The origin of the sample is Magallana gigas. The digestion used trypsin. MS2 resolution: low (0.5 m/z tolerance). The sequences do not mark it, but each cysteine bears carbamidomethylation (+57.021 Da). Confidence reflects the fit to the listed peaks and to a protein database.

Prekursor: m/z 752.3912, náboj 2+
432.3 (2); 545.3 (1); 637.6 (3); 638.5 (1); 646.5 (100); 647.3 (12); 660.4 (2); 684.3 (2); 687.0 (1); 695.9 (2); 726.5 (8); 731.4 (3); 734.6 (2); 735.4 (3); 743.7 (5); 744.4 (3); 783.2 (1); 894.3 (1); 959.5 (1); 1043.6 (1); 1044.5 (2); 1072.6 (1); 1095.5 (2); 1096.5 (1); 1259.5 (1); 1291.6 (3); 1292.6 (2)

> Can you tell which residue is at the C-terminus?
Arginine, symbol R.

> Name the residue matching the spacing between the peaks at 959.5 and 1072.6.
With a residue mass of 113.1, leucine or isoleucine (L/I) matches the gap of 113.1.

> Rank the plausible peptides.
{"IVPVSNYADIEQR": 0.99}

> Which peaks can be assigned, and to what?
646.5,y11^2
1291.6,y11
731.4,y6
1044.5,a10
1292.6,y11 13C
1072.6,b10
545.3,y4
959.5,b9

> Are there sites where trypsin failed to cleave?
Missed sites: 0.